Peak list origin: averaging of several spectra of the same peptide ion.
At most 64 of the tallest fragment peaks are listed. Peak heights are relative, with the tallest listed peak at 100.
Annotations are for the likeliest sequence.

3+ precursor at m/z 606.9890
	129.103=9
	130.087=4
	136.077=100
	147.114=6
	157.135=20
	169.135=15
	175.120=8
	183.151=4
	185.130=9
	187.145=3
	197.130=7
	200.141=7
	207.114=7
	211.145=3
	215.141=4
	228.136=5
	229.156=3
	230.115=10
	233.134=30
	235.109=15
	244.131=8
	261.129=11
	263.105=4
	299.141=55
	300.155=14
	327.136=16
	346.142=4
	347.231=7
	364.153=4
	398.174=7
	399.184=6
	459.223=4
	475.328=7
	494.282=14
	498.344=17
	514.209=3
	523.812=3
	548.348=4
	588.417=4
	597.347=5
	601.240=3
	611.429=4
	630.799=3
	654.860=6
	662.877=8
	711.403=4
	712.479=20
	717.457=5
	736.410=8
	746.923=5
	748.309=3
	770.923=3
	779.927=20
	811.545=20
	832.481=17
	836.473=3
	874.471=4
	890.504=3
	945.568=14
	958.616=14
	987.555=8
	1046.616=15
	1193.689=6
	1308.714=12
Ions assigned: y1-H2O = 129.103, y1-NH3 = 130.087, Imm-Y = 136.077, y1 = 147.114, int AI-CO = 157.135, int AI = 185.130, int TL-CO = 187.145, int TL-H2O = 197.130, int YA-CO = 207.114, int TL = 215.141, int YA = 235.109, int DF = 263.105, a2 = 299.141, int AID = 300.155, b2 = 327.136, int DFT-H2O = 346.142, y3 = 347.231, int DFT = 364.153, b3 = 398.174, y4 = 475.328, y9 2+ = 523.812, y5 = 588.417, y10 2+ = 597.347, y11 2+ = 654.860, y12 2+ = 711.403, y6 = 717.457, y13 2+ = 746.923, y7 = 832.481, y8 = 945.568, y9 = 1046.616, y10 = 1193.689, y11 = 1308.714
Shortlist:
#1 YYAIDFTLDEIKSLK, confident
Calculated mass: 1817.9451 Da
Bonds covered: 12 of 14
Protein: Glycerophosphodiester phosphodiesterase, periplasmic (glpQ, P09394)
Residues: 102-116
Organism: Escherichia coli
Stretches of unproven order: S13-L14

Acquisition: Sample from Escherichia coli. How were the ions fragmented? By HCD.